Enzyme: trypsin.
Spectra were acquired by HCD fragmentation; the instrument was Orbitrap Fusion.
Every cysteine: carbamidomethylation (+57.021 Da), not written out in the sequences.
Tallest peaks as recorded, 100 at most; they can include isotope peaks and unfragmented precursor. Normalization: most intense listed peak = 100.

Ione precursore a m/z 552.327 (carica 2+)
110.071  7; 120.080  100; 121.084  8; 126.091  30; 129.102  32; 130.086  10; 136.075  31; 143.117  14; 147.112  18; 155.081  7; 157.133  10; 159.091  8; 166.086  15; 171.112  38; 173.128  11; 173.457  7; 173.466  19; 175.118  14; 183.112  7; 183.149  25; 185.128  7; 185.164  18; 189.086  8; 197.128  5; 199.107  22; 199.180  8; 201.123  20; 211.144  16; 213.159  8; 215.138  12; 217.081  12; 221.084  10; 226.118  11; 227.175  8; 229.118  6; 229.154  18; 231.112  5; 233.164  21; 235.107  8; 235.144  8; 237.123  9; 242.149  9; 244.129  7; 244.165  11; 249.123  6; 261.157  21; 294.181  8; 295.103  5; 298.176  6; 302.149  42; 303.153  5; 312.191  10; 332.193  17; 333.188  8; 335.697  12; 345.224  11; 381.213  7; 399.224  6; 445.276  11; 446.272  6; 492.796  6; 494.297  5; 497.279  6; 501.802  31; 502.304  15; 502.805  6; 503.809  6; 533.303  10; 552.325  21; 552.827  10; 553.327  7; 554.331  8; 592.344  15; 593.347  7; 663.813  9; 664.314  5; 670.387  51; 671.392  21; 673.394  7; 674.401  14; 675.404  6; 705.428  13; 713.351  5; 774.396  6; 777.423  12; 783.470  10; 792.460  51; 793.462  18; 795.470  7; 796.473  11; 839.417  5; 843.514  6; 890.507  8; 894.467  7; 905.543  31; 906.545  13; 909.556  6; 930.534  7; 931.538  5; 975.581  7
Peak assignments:
mz,ion
147.112,y1
261.157,y2
332.193,y3
445.276,y4
592.344,y5
705.428,y6
792.460,y7
905.543,y8
501.802,y9++
199.107,b2
312.191,b3
399.224,b4
129.102,y1-H2O
130.086,y1-NH3
244.129,y2-NH3
492.796,y9-H2O++
294.181,b3-H2O
381.213,b4-H2O
494.297,b5-H2O
171.112,a2
552.325,precursor++
298.176,internal PLS
120.080,Imm-F
121.084,Imm-F isotope
502.304,y9++ isotope
502.805,y9++ 2nd isotope
552.827,precursor++ isotope
553.327,precursor++ 2nd isotope
593.347,y5 isotope
793.462,y7 isotope
906.545,y8 isotope
Top candidate: TPLSLFLANK
Estimated confidence: 99%
Mods: none
Cleavages seen: 9 of 9
Precursor neutral mass: 1102.639 Da
Residues whose order the peaks leave open: none